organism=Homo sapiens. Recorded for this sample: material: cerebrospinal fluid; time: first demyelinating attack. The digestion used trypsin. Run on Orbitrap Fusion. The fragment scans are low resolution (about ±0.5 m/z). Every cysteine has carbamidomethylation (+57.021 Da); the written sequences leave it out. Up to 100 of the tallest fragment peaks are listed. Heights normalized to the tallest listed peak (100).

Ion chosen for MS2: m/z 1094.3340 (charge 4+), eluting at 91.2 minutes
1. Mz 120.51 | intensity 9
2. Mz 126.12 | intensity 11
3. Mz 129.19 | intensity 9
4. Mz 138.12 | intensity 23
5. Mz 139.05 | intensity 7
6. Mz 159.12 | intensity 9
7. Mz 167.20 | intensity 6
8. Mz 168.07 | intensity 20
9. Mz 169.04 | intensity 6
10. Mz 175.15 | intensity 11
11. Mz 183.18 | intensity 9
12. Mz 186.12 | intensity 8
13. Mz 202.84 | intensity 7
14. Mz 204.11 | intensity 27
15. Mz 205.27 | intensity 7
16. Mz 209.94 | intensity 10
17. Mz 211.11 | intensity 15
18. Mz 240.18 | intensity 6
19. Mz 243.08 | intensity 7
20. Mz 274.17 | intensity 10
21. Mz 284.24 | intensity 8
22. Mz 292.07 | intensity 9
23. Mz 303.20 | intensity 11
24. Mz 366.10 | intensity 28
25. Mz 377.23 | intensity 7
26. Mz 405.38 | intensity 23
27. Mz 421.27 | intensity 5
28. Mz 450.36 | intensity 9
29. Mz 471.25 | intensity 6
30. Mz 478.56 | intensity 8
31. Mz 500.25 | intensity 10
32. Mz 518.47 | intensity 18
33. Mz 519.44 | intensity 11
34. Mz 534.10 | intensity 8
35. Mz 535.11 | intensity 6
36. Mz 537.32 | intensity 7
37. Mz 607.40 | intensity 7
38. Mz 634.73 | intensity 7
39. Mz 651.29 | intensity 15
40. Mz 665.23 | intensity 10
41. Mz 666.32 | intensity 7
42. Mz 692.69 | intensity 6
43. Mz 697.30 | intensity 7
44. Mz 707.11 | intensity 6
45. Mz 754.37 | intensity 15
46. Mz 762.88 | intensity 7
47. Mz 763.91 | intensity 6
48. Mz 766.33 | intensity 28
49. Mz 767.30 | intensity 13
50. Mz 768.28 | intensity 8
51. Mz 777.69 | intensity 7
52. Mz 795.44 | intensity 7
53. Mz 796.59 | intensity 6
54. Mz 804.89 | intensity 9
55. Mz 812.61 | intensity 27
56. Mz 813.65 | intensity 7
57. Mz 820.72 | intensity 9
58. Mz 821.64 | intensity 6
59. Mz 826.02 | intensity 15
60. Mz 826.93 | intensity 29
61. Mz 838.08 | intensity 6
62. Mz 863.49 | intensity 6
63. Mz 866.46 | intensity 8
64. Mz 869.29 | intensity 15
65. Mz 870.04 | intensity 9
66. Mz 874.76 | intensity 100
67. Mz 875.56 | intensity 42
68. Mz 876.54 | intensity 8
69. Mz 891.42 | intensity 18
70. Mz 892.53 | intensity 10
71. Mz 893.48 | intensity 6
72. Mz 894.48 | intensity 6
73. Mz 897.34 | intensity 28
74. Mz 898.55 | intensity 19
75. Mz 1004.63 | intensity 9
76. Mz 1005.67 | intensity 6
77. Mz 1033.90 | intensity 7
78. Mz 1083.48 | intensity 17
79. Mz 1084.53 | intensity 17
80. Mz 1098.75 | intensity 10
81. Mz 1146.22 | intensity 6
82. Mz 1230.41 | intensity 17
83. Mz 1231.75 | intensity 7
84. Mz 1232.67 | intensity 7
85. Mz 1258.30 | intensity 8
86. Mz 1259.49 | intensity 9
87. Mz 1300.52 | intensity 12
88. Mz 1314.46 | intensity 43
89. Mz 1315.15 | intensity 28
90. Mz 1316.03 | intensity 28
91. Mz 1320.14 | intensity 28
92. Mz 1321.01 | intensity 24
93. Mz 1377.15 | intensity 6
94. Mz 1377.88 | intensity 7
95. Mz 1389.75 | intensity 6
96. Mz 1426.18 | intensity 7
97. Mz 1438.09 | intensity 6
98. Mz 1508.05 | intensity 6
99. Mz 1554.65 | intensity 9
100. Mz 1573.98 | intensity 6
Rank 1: EKLEPITLQSGQSLVLPCRPPIGLPPPIIFWMDNSFQR
Assignment confidence: very likely, 90%
Chemical formula: C201H317N51O54S2
Precursor mass error: +0.0 ppm
Share of listed intensity explained: 33%
Backbone bonds with an ion: 16 of 37
Protein: Neuronal cell adhesion molecule (NRCAM, Q92823)
Protein's organism: Homo sapiens
Neutral mass: 4373.307 Da
Stretches of unproven order: E1-L3, P5-L14, P17-L24, P26-I29
Ion assignments: 175.15: y1; 303.20: y2; 450.36: y3; 537.32: y4; 651.29: y5; 766.33: y6; 897.34: y7; 1083.48: y8; 1230.41: y9; 826.02: y13^2+; 874.76: y14^2+; 1320.14: y22^2+; 186.12: b3^2+; 500.25: b4; 762.88: b14^2+; 812.61: b15^2+; 869.29: b16^2+; 1314.46: b24^2+; 240.18: b2-H2O; 159.12: imm. W; 767.30: y6 iso1